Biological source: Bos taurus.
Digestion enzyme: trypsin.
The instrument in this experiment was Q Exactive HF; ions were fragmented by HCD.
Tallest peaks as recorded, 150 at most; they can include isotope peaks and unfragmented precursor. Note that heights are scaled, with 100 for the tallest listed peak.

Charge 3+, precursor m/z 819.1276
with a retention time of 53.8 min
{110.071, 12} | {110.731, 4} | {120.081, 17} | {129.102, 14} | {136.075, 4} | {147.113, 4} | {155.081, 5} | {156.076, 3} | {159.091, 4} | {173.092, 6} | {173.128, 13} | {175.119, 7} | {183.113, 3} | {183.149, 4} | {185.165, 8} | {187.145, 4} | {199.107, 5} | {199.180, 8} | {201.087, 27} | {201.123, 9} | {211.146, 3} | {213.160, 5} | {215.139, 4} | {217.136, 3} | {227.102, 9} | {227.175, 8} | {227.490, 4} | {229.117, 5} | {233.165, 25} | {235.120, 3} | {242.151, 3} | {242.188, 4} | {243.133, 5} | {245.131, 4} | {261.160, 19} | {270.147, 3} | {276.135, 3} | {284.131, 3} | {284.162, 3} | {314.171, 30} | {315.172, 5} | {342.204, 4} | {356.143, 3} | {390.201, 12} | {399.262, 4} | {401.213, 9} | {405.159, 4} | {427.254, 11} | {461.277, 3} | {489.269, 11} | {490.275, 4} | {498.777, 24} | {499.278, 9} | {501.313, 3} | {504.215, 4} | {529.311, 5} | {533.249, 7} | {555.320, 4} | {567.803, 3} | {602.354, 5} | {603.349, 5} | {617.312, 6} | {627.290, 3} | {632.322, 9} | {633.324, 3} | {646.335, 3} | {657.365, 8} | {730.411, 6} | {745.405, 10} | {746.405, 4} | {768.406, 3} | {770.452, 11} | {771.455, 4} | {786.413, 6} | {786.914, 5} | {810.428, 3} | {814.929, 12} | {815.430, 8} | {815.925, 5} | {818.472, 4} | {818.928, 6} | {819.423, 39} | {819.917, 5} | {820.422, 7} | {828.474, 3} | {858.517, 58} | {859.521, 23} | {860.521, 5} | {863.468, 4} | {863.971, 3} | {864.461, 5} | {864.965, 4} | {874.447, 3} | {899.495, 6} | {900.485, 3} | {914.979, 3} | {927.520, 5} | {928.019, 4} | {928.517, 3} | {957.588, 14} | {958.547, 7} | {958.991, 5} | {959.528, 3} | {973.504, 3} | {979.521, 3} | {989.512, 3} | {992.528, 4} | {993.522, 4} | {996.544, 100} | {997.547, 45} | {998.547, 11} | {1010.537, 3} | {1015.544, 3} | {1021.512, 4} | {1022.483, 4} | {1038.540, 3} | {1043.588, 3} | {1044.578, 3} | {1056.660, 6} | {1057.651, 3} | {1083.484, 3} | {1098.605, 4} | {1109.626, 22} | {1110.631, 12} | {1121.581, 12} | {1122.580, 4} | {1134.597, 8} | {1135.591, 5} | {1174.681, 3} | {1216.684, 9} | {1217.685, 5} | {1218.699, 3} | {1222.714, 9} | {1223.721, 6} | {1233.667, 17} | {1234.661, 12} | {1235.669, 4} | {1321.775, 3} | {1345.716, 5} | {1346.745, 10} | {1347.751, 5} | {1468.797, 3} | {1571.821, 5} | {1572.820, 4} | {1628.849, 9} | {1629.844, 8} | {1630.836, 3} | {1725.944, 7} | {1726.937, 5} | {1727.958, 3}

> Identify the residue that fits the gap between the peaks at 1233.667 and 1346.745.
For a gap of 113.078, the match is leucine or isoleucine (L/I), with residue mass 113.084.

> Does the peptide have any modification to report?
Yes, report carbamidomethylation on C9.

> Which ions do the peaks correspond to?
175.119 (y1), 401.213 (y3), 529.311 (y4), 657.365 (y5), 770.452 (y6), 899.495 (y7), 996.544 (y8), 498.777 (y8^2), 1109.626 (y9), 555.320 (y9^2), 1222.714 (y10), 1321.775 (y11), 1725.944 (y14), 863.468 (y14^2), 927.520 (y15^2), 261.160 (b2), 390.201 (b3), 489.269 (b4), 602.354 (b5), 1134.597 (b9), 567.803 (b9^2), 1233.667 (b10), 1346.745 (b11), 979.521 (y8-17), 603.349 (y10-17^2), 233.165 (a2), 461.277 (a4), 183.149 (int(LP-28)), 185.165 (int(VI-28)), 199.107 (int(PE-28)), 199.180 (int(IL-28)), 201.123 (int(EV-28)), 211.146 (int(LP)), 213.160 (int(VI)), 215.139 (int(LE-28)), 227.102 (int(PE)), 227.175 (int(IL)), 229.117 (int(EV)), 242.151 (int(IQ)), 242.188 (int(IK)), 243.133 (int(LE)), 342.204 (int(LEV)), 405.159 (int(PFC(+57.02))), 533.249 (int(KPFC(+57.02))), 617.312 (int(PFC(+57.02)VI)), 120.081 (Imm-F), 490.275 (b4 isotope), 499.278 (y8^2 isotope), 771.455 (y6 isotope), 863.971 (y14^2 isotope), 928.019 (y15^2 isotope), 928.517 (y15^2 2nd isotope), 997.547 (y8 isotope), 998.547 (y8 2nd isotope), 1110.631 (y9 isotope), 1135.591 (b9 isotope), 1223.721 (y10 isotope), 1234.661 (b10 isotope), 1235.669 (b10 2nd isotope), 1347.751 (b11 isotope), 1726.937 (y14 isotope)

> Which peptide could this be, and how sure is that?
FLEVIKPFC(+57.02)VILPEIQKPER
Reliability: firm, 99%

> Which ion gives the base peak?
The peak at m/z 996.544 is y8: the last 8 residues (PEIQKPER), charge 1+.

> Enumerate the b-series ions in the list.
b2, b3, b4, b5, b9, b10 and b11.

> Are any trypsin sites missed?
The peptide contains none.

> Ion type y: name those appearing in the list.
y1, y3, y4, y5, y6, y7, y8, y9, y10, y11, y14 and y15.